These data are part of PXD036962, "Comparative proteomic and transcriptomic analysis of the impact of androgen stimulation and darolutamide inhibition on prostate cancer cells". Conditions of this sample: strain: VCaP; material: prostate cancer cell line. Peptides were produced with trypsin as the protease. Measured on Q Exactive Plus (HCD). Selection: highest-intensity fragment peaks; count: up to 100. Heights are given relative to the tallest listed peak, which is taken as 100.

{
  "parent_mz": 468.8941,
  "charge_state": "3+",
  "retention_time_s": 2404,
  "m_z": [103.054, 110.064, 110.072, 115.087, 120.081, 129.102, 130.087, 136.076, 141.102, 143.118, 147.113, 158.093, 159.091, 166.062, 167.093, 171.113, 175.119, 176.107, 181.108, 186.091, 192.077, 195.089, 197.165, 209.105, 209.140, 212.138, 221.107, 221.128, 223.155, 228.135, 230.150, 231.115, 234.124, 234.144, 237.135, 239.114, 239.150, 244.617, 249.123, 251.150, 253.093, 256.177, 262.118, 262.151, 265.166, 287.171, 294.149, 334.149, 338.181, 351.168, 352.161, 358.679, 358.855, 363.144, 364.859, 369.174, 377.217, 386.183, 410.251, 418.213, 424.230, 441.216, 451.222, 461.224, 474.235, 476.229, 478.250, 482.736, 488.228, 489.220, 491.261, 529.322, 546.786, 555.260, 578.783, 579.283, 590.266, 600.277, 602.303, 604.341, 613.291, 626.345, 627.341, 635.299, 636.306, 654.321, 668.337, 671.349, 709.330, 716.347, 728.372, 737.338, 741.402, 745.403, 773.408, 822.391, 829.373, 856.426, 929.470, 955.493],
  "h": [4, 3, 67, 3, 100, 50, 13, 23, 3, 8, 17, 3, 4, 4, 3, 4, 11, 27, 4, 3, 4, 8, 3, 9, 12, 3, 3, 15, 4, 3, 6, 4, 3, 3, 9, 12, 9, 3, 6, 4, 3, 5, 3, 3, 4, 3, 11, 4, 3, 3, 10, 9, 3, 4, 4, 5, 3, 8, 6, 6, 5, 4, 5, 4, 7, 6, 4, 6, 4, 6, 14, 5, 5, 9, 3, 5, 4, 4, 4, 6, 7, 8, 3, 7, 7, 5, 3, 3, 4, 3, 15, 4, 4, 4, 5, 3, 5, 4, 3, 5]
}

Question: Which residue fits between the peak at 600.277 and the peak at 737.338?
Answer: Observed 137.061, residue mass 137.059, matched to histidine (H).

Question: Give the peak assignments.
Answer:
120.081 → Imm-F
110.072 → Imm-H
129.102 → y1-H2O
147.113 → y1
221.128 → a2
491.261 → y4-CH4SO
130.087 → y1-NH3
294.149 → y2
352.161 → internal HVD
555.260 → y4
386.183 → b3
604.341 → y5-CH4SO
482.736 → b8++
230.150 → y2-CH4SO
489.220 → internal HVDH
249.123 → b2
546.786 → y9-CH4SO++
369.174 → b6++
737.338 → b6
441.216 → y3
600.277 → b5
231.115 → b2-H2O
856.426 → y7-CH4SO
741.402 → y6-CH4SO
668.337 → y5
377.217 → y3-CH4SO
234.124 → b4-H2O++
578.783 → y9++
338.181 → internal THV

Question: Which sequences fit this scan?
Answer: FTHVDHINFM(+15.99)K
Posterior probability: 99%

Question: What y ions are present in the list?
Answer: y1, y2, y3, y4, y5 and y9.

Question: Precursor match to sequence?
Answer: The deviation from the calculated m/z of 468.8958 is -3.7 ppm.